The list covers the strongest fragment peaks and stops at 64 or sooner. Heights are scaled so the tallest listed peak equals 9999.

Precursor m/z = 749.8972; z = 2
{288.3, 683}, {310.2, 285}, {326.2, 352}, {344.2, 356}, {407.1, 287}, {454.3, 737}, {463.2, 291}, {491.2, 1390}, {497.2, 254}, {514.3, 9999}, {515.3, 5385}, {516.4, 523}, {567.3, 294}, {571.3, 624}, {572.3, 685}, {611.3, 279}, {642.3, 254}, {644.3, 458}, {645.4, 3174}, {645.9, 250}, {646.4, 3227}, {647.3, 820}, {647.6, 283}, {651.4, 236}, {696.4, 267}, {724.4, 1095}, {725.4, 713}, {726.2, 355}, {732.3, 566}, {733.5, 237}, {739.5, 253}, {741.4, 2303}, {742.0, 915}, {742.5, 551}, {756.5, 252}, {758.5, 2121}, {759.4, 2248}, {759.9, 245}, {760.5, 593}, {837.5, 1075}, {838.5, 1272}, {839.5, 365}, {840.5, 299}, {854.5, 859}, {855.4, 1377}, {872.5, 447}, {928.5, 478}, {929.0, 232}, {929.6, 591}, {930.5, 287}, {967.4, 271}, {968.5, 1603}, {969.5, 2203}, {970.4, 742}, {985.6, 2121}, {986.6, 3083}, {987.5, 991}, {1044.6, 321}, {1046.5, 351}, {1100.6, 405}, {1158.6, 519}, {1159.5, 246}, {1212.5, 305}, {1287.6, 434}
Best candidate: VLENDGLLMPELR (prob. 0.90)
Mods: none
Chemical formula: C65H111N17O21S
Monoisotopic mass: 1497.7861 Da
Matched intensity: 38%
Bonds covered: 5 of 12
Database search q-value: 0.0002
Protein: SEC63 domain-containing protein (AB1Y20_009660, A0AB34K2R6)
Residues: 210-222
Species: Prymnesium parvum
Measured neutral mass: 1497.780 Da
Explained peaks:
y2: 288.3
y4: 514.3
b5: 571.3
b6-NH3: 611.3
y5: 645.4
b7-NH3: 724.4
y6: 758.5
b8-NH3: 837.5
b8: 854.5
y8: 928.5
b9-H2O: 967.4
b9-NH3: 968.5
b9: 985.6

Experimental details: Derived from Prymnesium parvum. The sample: strain: 12B1; material: lyophilized cell pellet; extract: tryptic peptides (urea/SDS lysate). Cleaved with trypsin. Instrument: Orbitrap Fusion (fragmentation by CID). Expect fragment mass errors of up to 0.5 m/z.